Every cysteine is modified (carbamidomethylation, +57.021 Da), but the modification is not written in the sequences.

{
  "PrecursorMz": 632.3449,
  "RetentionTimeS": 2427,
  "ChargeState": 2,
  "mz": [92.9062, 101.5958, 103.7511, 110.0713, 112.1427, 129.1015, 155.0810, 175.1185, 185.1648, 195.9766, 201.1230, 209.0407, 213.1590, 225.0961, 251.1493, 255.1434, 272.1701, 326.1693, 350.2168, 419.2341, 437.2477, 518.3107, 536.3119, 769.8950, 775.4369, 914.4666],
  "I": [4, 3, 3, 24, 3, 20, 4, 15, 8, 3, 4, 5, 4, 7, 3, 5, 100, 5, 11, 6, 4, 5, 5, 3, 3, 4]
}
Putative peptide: VLHSVMPIDPR
Probability: 99%
Theoretical neutral mass: 1262.6805 Da
Mass error: -4.2 ppm
Intensity explained: 79%
Protein: Glucose-6-phosphate 1-dehydrogenase (zwf2, A0A0K2GC32)
Location: 274-284
Taxon: Nitrospira moscoviensis
Labelled peaks: 110.0713 (Imm-H), 175.1185 (y1), 185.1648 (a2), 213.1590 (b2), 225.0961 (internal HS), 251.1493 (internal LH), 255.1434 (y2-NH3), 272.1701 (y2), 326.1693 (internal PID), 350.2168 (b3), 419.2341 (b4-H2O), 437.2477 (b4), 518.3107 (b5-H2O), 536.3119 (b5), 914.4666 (y8)

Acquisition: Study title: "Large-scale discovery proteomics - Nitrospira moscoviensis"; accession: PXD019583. The sample was obtained from Nitrospira moscoviensis. Experimental condition: run type: fraction series; strain: M-1; genome: NZ_CP011801.1; material: cells; medium: NOB mineral salts medium with nitrite; setting: membrane bioreactor, steady state; extract: soluble protein fraction, high pH reversed-phase fractionated; fraction: high pH fraction 6. The digesting enzyme was trypsin. What were the spectra measured on? Q Exactive.